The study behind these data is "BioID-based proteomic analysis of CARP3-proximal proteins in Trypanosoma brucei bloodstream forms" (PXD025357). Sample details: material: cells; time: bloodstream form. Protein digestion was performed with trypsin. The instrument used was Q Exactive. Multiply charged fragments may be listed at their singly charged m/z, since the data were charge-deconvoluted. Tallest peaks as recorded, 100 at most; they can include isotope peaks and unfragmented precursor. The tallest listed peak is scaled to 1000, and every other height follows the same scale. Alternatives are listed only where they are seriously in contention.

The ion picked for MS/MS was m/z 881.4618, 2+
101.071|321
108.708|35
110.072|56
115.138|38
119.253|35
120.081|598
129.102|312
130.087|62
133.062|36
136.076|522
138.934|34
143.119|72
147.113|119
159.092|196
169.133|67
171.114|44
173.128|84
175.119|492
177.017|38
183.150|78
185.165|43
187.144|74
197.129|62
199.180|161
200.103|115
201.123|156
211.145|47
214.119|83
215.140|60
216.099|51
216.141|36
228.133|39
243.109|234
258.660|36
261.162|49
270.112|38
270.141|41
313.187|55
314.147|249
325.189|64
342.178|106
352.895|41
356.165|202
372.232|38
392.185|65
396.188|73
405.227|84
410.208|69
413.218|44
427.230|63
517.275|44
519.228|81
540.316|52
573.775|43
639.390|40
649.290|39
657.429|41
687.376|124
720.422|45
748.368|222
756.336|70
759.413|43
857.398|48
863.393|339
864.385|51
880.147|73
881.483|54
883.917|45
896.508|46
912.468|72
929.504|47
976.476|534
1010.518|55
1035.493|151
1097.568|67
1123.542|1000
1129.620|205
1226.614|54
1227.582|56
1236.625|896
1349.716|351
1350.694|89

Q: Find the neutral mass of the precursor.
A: It is 1760.909 Da, since (m/z − 1.00728) × 2 gives that value.

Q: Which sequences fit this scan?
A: VNQALLFLDVEDMVR, 0.99

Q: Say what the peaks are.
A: y1 (175.12); y3 (405.23); y5 (649.29); y6 (748.37); y7 (863.39); y8 (976.48); y9 (1123.54); y10 (1236.63); y11 (1349.72); b2 (214.12); b3 (342.18); b4 (413.22); b6 (639.39); b4-NH3 (396.19); QA internal (200.10); NQ internal (243.11); LF internal (261.16); QAL internal (313.19); NQA internal (314.15); NQAL internal (427.23); Imm-Q (101.07); Imm-F (120.08)

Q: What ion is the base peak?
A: The m/z 1123.542 peak is y9, meaning the last 9 residues (FLDVEDMVR), charge 1+.